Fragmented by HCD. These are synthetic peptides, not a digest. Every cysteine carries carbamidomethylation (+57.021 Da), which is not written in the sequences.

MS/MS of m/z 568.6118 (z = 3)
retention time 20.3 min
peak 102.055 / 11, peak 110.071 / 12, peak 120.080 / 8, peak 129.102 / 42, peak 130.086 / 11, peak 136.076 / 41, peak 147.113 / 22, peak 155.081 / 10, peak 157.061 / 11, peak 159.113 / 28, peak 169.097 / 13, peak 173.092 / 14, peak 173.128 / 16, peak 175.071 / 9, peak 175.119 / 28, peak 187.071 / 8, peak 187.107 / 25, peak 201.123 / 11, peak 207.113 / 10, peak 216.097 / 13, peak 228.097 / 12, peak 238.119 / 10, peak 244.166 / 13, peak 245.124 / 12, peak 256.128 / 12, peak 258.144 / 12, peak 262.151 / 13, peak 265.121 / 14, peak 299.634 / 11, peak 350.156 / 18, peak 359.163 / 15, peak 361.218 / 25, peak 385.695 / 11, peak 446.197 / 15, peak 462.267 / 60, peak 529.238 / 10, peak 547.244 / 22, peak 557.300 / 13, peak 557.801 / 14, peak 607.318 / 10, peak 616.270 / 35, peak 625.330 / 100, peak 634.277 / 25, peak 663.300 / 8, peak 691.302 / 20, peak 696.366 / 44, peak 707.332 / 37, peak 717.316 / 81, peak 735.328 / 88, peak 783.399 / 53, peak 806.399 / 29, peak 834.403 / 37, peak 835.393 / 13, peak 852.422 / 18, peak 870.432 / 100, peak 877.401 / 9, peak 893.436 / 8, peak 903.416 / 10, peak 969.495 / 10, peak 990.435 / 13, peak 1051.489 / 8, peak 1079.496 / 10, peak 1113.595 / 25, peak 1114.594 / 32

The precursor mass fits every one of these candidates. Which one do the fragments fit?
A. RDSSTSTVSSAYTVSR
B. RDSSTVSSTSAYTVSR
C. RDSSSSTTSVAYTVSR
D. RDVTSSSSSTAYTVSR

Final answer: A, RDSSTSTVSSAYTVSR.

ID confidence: almost certain, 99%
Interpreted peaks: 625.33 (y5+), 870.43 (y8+), 735.33 (b7+), 717.32 (b7-H2O+), 462.27 (y4+), 783.40 (y7+), 696.37 (y6+), 136.08 (imm Y), 834.40 (b8+), 707.33 (a7+), 616.27 (b6-H2O+), 806.40 (a8+), 175.12 (y1+), 159.11 (internal VS-CO), 361.22 (y3+), 634.28 (b6+), 187.11 (internal VS), 547.24 (b5+), 852.42 (y8-H2O+), 173.13 (internal TV-CO), 359.16 (b3+), 446.20 (b4+), 265.12 (b5-H2O++), 262.15 (y2+), 169.10 (internal VS-H2O), 245.12 (y2-NH3+), 157.06 (internal SS-H2O), 201.12 (internal TV), 903.42 (b9-H2O+), 529.24 (b5-H2O+), 1079.50 (b11+), 969.50 (y9+), 607.32 (y5-H2O+), 175.07 (internal SS), 663.30 (b13-H2O++)